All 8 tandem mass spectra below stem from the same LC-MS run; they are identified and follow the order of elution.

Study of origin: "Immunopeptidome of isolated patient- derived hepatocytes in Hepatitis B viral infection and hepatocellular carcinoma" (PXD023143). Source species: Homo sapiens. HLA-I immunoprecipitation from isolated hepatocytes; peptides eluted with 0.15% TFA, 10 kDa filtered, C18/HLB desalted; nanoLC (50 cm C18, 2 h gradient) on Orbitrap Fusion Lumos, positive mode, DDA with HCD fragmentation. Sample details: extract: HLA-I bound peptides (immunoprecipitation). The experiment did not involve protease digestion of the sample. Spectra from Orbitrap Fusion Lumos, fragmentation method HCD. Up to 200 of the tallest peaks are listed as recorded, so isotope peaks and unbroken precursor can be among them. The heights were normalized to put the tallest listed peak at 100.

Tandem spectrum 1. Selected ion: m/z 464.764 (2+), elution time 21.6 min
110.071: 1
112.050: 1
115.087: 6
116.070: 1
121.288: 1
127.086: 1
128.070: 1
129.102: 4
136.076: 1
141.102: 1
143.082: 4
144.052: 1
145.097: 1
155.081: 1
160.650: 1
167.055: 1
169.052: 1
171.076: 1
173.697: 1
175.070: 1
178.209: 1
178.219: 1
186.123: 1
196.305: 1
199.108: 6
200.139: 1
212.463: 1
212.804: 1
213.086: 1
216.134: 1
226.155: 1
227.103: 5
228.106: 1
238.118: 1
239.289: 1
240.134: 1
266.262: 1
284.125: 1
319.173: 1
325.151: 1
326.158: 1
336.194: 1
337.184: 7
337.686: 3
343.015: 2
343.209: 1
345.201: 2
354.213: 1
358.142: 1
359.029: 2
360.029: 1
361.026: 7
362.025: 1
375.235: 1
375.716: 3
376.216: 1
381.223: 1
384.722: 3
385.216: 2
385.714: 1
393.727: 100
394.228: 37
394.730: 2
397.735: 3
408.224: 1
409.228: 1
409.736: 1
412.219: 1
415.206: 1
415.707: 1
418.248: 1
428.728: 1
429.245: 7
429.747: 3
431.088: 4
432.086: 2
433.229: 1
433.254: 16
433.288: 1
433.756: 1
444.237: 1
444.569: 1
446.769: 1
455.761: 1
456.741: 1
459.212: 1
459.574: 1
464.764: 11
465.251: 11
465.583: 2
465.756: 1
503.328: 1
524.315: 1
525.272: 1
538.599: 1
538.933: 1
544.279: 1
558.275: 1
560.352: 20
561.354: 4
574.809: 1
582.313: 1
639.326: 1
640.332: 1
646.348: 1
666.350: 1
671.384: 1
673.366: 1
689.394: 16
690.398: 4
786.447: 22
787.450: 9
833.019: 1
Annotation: a2 = 115.087, b2 = 143.082, internal GK = 186.123, internal PE-CO = 199.108, internal PE = 227.103, internal PE M+1 = 228.106, b3 = 240.134, internal PEG = 284.125, y6-H2O++ = 336.194, y6++ = 345.201, y3 = 375.235, y7-H2O++ = 384.722, y7-NH3++ = 385.216, y7-NH3++ M+1 = 385.714, y7++ = 393.727, y7++ M+1 = 394.228, y7++ M+2 = 394.730, internal PEGK = 412.219, y8++ = 429.245, y8++ M+1 = 429.747, p-H2O++ = 455.761, p++ = 464.764, y4 = 503.328, y5 = 560.352, y5 M+1 = 561.354, y6-H2O = 671.384, y6 = 689.394, y6 M+1 = 690.398, y7 = 786.447, y7 M+1 = 787.450
Putative IDs:
#1 AAPEGKRSL (99%)

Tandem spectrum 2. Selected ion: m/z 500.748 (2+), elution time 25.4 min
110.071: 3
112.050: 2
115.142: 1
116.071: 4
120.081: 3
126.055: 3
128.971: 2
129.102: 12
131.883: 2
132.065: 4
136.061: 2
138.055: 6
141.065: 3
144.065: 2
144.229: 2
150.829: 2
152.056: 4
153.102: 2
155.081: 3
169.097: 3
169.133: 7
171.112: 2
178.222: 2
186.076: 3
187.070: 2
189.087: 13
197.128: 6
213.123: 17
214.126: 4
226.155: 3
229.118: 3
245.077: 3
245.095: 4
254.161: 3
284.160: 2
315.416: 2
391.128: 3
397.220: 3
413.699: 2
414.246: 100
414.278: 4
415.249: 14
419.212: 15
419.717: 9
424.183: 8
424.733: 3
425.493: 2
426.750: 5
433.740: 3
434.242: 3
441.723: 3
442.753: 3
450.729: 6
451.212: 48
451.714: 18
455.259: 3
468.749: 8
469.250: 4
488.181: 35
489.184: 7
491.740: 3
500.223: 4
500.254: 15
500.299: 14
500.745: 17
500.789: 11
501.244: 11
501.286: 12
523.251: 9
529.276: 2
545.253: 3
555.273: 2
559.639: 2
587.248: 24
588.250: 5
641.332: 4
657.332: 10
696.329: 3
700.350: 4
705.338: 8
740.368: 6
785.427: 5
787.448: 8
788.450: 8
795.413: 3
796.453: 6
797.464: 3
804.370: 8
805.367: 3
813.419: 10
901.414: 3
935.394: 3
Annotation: a2 = 169.133, b2 = 197.128, internal PM[+15.9949] = 245.095, internal PR = 254.161, internal M[+15.9949]QD = 391.128, y4-NH3 = 397.220, y4 = 414.246, y4 M+1 = 415.249, y8-CH4SO++ = 419.212, y8-CH4SO++ M+1 = 419.717, y8++ = 451.212, y8++ M+1 = 451.714, p-CH4SO++ = 468.749, p-CH4SO++ M+1 = 469.250, internal PM[+15.9949]QD = 488.181, internal PM[+15.9949]QD M+1 = 489.184, p-H2O++ = 491.740, p++ = 500.745, p++ M+1 = 501.244, b5-CH4SO = 523.251, y5 = 529.276, b5 = 587.248, b5 M+1 = 588.250, y6 = 657.332, y7-CH4SO = 740.368, y7 = 804.370, y7 M+1 = 805.367, y8 = 901.414
Putative IDs:
#1 VPM[+15.9949]QDPRAA (99%)

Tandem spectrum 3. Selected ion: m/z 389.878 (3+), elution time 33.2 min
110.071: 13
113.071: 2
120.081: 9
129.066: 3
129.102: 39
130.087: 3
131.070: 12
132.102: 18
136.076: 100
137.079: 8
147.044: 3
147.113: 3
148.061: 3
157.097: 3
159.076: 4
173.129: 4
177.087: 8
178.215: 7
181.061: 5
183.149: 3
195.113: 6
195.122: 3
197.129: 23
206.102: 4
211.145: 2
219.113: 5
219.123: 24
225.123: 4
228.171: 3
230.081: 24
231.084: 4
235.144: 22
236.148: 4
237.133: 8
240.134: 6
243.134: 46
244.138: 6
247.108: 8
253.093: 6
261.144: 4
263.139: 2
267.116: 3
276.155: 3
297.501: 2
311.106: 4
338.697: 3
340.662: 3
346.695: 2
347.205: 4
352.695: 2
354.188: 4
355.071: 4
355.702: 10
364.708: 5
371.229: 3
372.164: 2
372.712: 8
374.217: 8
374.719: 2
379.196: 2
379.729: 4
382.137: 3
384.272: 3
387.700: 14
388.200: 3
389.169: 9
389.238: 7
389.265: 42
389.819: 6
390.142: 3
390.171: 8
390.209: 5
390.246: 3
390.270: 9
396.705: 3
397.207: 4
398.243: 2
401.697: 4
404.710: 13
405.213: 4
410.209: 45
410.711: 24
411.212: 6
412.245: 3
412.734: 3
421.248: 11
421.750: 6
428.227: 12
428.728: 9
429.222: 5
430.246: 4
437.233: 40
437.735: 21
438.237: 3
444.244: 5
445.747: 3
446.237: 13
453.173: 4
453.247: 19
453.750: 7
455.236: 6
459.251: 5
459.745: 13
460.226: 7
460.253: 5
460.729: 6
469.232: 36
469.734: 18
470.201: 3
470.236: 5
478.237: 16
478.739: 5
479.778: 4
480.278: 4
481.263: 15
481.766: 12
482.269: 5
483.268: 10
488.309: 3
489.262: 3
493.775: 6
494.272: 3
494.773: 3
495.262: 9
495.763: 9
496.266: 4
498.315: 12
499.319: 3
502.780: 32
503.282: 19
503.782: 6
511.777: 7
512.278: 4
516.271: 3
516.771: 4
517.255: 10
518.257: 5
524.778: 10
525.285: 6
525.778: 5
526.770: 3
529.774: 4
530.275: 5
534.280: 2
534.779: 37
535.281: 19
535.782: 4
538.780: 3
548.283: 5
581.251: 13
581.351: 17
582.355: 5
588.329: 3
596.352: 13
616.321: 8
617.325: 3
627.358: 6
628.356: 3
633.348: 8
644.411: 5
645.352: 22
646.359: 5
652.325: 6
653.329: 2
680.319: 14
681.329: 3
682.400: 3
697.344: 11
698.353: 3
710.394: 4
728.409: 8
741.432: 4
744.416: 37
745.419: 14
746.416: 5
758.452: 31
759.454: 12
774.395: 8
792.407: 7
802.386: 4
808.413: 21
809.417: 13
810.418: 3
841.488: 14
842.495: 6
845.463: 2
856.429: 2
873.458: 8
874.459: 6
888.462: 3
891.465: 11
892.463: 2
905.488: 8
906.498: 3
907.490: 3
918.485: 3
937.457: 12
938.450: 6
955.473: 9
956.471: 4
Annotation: y1 = 132.102, imm. Y = 136.076, imm. Y M+1 = 137.079, y3++ = 195.122, a2 = 235.144, a2 M+1 = 236.148, y2-H2O = 243.134, y2-H2O M+1 = 244.138, y2 = 261.144, b2 = 263.139, b5++ = 340.662, y3-H2O = 371.229, y6++ = 379.729, internal RVK = 384.272, y7-CH4SO++ = 421.248, y7-CH4SO++ M+1 = 421.750, y7-H2O++ = 444.244, y7++ = 453.247, y7++ M+1 = 453.750, y4 = 488.309, internal NRVK = 498.315, internal NRVK M+1 = 499.319, y8-CH4SO++ = 502.780, y8-CH4SO++ M+1 = 503.282, y8-CH4SO++ M+2 = 503.782, internal M[+15.9949]NRV = 517.255, internal M[+15.9949]NRV M+1 = 518.257, y8++ = 534.779, y8++ M+1 = 535.281, y8++ M+2 = 535.782, internal YM[+15.9949]NR = 581.251, b5-CH4SO = 616.321, b5-CH4SO M+1 = 617.325, y5 = 644.411, a5 = 652.325, a5 M+1 = 653.329, b5 = 680.319, y6-NH3 = 741.432, y6 = 758.452, y6 M+1 = 759.454, y7-CH4SO = 841.488, y7-CH4SO M+1 = 842.495, y7-NH3 = 888.462, y7 = 905.488, y7 M+1 = 906.498, b7 = 907.490
Putative IDs:
#1 VYM[+15.9949]NRVKEI (99%)

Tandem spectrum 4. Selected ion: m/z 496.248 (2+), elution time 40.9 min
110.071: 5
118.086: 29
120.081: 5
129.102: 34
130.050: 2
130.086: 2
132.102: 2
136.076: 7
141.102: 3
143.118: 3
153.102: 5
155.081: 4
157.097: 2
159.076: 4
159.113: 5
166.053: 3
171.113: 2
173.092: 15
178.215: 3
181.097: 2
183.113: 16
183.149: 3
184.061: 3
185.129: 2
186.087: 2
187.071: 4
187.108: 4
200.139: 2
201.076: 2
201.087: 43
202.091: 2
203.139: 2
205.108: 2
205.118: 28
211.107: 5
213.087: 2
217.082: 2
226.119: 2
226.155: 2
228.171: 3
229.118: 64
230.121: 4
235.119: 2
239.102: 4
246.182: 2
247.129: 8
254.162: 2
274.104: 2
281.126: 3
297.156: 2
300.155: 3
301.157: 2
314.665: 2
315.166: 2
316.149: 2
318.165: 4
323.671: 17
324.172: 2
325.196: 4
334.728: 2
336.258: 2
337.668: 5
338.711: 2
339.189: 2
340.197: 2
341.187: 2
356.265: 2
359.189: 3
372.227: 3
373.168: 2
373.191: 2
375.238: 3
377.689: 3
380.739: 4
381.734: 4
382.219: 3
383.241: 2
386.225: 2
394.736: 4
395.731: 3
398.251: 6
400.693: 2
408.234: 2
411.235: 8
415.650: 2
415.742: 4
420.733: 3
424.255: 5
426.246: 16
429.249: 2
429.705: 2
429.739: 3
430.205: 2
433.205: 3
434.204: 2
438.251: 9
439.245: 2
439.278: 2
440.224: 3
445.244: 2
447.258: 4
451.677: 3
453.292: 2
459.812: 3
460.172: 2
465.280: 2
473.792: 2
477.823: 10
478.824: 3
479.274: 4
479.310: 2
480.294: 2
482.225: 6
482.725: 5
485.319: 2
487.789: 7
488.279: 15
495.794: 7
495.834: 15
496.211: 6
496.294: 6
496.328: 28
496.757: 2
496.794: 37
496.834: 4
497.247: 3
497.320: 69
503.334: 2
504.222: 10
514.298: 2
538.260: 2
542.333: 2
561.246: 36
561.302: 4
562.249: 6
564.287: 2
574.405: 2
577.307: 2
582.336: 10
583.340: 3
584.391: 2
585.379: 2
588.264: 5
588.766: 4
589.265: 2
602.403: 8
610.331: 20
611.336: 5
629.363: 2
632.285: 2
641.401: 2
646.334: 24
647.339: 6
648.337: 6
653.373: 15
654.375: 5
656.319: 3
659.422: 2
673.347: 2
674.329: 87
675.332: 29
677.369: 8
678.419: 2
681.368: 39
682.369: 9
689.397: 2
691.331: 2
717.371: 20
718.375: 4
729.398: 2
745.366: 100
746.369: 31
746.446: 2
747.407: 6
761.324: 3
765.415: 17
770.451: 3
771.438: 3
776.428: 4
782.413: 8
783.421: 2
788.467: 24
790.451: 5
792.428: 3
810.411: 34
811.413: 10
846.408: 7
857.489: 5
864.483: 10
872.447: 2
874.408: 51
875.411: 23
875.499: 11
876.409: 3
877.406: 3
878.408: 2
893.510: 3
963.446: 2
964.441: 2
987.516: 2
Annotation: y1 = 118.086, a2 = 173.092, b2 = 201.087, b2 M+1 = 202.091, y2-H2O = 229.118, y2-H2O M+1 = 230.121, y2 = 247.129, y3-H2O = 300.155, y3 = 318.165, b6++ = 337.668, b7++ = 373.191, internal RIGA = 398.251, b4-CH4SO = 440.224, b4 = 504.222, b6-CH4SO = 610.331, b6-CH4SO M+1 = 611.336, a6 = 646.334, a6 M+1 = 647.339, b6-H2O = 656.319, b6 = 674.329, b6 M+1 = 675.332, b7-CH4SO = 681.368, b7-CH4SO M+1 = 682.369, a7 = 717.371, a7 M+1 = 718.375, b7 = 745.366, b7 M+1 = 746.369, b8-CH4SO = 810.411, b8-CH4SO M+1 = 811.413, a8 = 846.408, b8 = 874.408, b8 M+1 = 875.411, b8 M+2 = 876.409, b8 M+3 = 877.406
Putative IDs:
#1 EAM[+15.9949]RIGAEV (90%)
#2 RGEMSLAEV (5%)

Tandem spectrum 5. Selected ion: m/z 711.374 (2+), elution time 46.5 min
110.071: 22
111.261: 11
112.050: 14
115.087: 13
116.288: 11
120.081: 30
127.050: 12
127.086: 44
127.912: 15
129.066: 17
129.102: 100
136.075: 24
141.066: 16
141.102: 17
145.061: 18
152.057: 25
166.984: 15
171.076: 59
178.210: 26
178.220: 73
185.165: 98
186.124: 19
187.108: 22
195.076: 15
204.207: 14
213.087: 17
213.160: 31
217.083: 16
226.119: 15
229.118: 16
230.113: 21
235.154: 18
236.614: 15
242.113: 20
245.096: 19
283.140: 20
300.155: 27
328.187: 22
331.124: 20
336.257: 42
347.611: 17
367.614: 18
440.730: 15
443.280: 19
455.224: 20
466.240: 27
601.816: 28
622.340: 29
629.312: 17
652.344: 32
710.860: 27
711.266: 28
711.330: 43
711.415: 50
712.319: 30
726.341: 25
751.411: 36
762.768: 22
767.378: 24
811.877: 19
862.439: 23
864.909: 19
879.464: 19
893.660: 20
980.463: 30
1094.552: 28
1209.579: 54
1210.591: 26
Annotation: imm. H = 110.071, a2 = 185.165, y2-NH3 = 213.087, b2 = 213.160, y2 = 230.113, b3 = 328.187, internal DSGA = 331.124, y4 = 466.240, y6 = 652.344, y7 = 751.411, y8-NH3 = 862.439, y8 = 879.464, y11 = 1094.552, y12 = 1209.579, y12 M+1 = 1210.591
Putative IDs:
#1 LVDSGAQVSVVHPN (99%)

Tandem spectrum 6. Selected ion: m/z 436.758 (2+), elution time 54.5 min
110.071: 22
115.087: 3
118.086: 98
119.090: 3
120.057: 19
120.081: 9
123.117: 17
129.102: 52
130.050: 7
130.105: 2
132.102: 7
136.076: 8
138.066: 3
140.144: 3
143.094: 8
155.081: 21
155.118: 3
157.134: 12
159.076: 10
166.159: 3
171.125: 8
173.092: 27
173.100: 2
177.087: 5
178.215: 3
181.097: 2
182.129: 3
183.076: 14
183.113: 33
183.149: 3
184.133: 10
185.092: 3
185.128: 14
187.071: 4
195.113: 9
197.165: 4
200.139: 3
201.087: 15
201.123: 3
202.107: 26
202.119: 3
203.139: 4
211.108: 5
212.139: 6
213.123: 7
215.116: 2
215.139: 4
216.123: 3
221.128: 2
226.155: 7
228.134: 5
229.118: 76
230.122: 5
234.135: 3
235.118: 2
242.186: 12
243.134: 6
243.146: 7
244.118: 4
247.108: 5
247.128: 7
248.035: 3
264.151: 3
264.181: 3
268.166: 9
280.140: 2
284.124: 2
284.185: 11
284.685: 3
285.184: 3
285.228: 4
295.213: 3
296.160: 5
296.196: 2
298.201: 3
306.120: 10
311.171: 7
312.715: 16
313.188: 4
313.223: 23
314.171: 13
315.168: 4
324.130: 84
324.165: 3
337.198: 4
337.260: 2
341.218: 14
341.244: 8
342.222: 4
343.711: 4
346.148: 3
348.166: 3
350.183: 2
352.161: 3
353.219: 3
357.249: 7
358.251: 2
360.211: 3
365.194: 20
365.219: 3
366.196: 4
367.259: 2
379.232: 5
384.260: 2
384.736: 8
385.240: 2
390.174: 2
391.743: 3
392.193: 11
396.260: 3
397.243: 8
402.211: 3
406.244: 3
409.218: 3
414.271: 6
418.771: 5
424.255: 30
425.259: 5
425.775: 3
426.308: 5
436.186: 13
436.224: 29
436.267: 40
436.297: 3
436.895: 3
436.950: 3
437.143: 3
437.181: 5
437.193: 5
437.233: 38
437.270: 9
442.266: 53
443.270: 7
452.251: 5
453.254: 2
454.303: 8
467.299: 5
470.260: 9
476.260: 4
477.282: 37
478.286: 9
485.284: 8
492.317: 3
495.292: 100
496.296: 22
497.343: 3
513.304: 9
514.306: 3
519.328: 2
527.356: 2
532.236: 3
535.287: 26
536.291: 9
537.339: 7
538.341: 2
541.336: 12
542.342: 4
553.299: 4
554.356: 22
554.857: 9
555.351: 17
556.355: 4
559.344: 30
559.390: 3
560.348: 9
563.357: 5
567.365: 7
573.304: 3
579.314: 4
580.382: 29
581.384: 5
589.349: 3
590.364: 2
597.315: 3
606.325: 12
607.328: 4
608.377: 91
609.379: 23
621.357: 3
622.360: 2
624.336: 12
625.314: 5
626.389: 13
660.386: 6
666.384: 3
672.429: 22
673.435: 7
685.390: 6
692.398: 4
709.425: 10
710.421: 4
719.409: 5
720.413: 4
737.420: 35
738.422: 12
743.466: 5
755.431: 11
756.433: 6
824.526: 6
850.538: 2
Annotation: y1 = 118.086, y1 M+1 = 119.090, internal AI-CO = 157.134, a2 = 173.092, b2-H2O = 183.076, internal AI = 185.128, internal KA = 200.139, b2 = 201.087, b4-NH3++ = 213.123, internal LE-CO = 215.139, y2-H2O = 229.118, y2-H2O M+1 = 230.122, internal IK = 242.186, internal LE = 243.134, y2 = 247.128, b3-H2O = 296.160, internal AIK = 313.223, b3 = 314.171, y3 = 360.211, internal AIKA = 384.260, a4 = 414.271, b4-H2O = 424.255, b4-H2O M+1 = 425.259, internal IKAL = 426.308, b4 = 442.266, b4 M+1 = 443.270, b5-H2O = 495.292, b5-H2O M+1 = 496.296, b5 = 513.304, b5 M+1 = 514.306, y5-H2O = 541.336, y5-H2O M+1 = 542.342, y5 = 559.344, y5 M+1 = 560.348, b6-H2O = 608.377, b6-H2O M+1 = 609.379, b6 = 626.389, y6 = 672.429, y6 M+1 = 673.435, b7-H2O = 737.420, b7-H2O M+1 = 738.422, y7 = 743.466, b7 = 755.431, b7 M+1 = 756.433
Putative IDs:
#1 EAIKALEV (99%)

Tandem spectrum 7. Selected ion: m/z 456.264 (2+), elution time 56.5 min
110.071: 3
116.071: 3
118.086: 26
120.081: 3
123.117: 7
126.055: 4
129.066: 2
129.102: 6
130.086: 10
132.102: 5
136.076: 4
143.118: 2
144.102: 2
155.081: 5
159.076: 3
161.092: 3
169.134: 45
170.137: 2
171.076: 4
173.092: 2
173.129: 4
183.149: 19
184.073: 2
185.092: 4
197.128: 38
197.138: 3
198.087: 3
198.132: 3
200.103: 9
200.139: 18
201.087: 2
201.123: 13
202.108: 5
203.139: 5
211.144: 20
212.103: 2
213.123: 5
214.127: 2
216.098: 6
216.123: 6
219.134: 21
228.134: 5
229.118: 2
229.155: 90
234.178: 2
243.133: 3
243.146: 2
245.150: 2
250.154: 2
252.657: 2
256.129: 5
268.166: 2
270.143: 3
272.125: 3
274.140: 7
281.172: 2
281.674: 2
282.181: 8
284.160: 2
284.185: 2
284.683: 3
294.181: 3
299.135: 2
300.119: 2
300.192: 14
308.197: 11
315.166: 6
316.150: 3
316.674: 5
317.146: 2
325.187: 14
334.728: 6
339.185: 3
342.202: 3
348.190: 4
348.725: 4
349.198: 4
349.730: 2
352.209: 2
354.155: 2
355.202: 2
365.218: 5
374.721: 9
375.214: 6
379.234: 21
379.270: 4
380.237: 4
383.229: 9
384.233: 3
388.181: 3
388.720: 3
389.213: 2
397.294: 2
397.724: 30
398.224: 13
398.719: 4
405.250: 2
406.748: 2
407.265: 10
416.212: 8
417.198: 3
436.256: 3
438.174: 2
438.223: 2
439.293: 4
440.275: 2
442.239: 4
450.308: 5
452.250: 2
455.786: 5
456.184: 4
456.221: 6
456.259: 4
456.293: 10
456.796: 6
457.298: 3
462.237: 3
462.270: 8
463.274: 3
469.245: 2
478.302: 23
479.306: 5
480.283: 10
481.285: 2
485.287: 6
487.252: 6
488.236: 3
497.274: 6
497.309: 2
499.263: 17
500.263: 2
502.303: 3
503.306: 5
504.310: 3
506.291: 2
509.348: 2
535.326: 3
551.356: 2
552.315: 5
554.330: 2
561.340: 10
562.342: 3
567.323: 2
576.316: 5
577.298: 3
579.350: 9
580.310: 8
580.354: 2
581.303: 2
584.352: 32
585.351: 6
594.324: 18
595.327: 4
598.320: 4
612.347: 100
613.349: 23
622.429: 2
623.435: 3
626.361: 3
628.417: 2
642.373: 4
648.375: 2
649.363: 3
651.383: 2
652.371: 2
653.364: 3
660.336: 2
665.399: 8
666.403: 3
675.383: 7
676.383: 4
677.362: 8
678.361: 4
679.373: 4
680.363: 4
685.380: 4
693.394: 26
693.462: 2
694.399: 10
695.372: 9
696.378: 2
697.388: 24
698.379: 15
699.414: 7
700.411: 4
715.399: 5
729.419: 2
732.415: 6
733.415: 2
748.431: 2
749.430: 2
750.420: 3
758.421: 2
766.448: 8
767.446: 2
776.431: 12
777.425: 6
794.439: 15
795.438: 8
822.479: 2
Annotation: y1 = 118.086, a2 = 169.134, a2 M+1 = 170.137, b2 = 197.128, b2 M+1 = 198.132, y2-H2O = 201.123, y2 = 219.134, internal PLA = 282.181, b3 = 294.181, internal TNT-H2O = 299.135, internal PPL = 308.197, y3-H2O = 315.166, y3-NH3 = 316.150, internal TNT = 317.146, internal PPLA = 379.234, a4 = 379.270, internal PPLA M+1 = 380.237, internal PLAT = 383.229, internal PLAT M+1 = 384.233, internal ATNT = 388.181, b4 = 407.265, y4-H2O = 416.212, y4-NH3 = 417.198, a5 = 450.308, b5 = 478.302, b5 M+1 = 479.306, internal PPLAT = 480.283, internal PPLAT M+1 = 481.285, y5-H2O = 487.252, y5-NH3 = 488.236, internal PLATN = 497.274, a6 = 551.356, b6-H2O = 561.340, b6-H2O M+1 = 562.342, b6 = 579.350, b6 M+1 = 580.354, internal PPLATN = 594.324, internal PPLATN M+1 = 595.327, internal PLATNT = 598.320, a7 = 665.399, a7 M+1 = 666.403, b7-H2O = 675.383, b7-H2O M+1 = 676.383, b7 = 693.394, b7 M+1 = 694.399, y7-H2O = 697.388, y7-NH3 = 698.379, y7 = 715.399, a8 = 766.448, a8 M+1 = 767.446, b8-H2O = 776.431, b8 = 794.439, b8 M+1 = 795.438
Putative IDs:
#1 VPPLATNTV (95%)

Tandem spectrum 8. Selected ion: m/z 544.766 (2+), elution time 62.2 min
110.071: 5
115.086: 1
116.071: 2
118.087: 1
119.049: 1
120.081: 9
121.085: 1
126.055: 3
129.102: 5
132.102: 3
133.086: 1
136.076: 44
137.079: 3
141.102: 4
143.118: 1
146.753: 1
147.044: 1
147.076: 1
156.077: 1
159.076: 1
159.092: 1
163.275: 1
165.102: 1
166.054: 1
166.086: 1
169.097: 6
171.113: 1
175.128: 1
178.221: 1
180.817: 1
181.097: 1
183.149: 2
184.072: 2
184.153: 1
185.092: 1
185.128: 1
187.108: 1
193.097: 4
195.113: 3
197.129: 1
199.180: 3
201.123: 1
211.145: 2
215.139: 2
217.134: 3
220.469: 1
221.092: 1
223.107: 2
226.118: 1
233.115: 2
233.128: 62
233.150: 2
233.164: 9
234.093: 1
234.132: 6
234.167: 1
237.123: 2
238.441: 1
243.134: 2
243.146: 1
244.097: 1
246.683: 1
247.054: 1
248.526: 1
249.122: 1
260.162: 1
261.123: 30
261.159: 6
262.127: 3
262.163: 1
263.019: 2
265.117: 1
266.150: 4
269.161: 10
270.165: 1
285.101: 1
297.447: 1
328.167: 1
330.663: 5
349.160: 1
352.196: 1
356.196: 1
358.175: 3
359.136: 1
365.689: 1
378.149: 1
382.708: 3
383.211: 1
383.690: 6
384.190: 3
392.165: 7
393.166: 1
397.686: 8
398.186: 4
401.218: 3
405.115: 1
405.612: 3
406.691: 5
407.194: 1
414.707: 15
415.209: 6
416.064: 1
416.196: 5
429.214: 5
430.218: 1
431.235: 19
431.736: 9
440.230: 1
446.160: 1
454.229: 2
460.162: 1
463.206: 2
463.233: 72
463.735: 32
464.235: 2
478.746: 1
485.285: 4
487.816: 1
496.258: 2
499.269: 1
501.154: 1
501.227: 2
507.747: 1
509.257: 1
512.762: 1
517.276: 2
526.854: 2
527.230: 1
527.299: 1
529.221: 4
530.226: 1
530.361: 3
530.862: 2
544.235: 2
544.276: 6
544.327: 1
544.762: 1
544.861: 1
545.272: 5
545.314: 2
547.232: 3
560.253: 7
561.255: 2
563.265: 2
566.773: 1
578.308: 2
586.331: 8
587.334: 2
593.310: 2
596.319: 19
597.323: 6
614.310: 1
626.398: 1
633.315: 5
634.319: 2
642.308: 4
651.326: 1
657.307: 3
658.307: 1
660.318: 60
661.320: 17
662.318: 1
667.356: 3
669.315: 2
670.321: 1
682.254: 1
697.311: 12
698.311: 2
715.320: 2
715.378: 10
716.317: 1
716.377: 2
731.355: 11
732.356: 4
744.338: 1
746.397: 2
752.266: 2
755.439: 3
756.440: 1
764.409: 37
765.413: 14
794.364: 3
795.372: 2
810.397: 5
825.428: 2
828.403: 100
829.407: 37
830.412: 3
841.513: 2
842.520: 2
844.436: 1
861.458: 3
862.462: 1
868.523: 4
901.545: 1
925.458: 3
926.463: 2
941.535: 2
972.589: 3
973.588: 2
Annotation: imm. H = 110.071, imm. F = 120.081, imm. F M+1 = 121.085, y1 = 132.102, imm. Y = 136.076, imm. Y M+1 = 137.079, internal PA-CO = 141.102, internal PA = 169.097, internal PP = 195.113, a2 = 233.128, b2 = 261.123, b2 M+1 = 262.127, internal PPA = 266.150, y2 = 269.161, y2 M+1 = 270.165, internal M[+15.9949]H = 285.101, y5++ = 330.663, y3-CH4SO = 352.196, b3 = 358.175, y7-CH4SO++ = 382.708, y7-CH4SO++ M+1 = 383.211, internal PFM[+15.9949] = 392.165, internal PFM[+15.9949] M+1 = 393.166, y3-H2O = 398.186, a4 = 401.218, y7++ = 414.707, y7++ M+1 = 415.209, y3 = 416.196, b4 = 429.214, b4 M+1 = 430.218, y8-CH4SO++ = 431.235, y8-CH4SO++ M+1 = 431.736, y8++ = 463.233, y8++ M+1 = 463.735, y8++ M+2 = 464.235, y4-CH4SO = 499.269, p-CH4SO++ = 512.762, internal PFM[+15.9949]H = 529.221, internal PFM[+15.9949]H M+1 = 530.226, p++ = 544.762, internal PAPFM[+15.9949] = 560.253, internal PAPFM[+15.9949] M+1 = 561.255, y4 = 563.265, y5-CH4SO = 596.319, y5-CH4SO M+1 = 597.323, internal PPAPFM[+15.9949] = 657.307, internal PPAPFM[+15.9949] M+1 = 658.307, y5 = 660.318, y5 M+1 = 661.320, y5 M+2 = 662.318, y6-CH4SO = 667.356, internal PAPFM[+15.9949]H = 697.311, internal PAPFM[+15.9949]H M+1 = 698.311, y6 = 731.355, y6 M+1 = 732.356, y7-CH4SO = 764.409, y7-CH4SO M+1 = 765.413, y7 = 828.403, y7 M+1 = 829.407, y7 M+2 = 830.412, y8-CH4SO = 861.458, y8-CH4SO M+1 = 862.462, y8 = 925.458, y8 M+1 = 926.463
Putative IDs:
#1 YPPAPFM[+15.9949]HI (99%)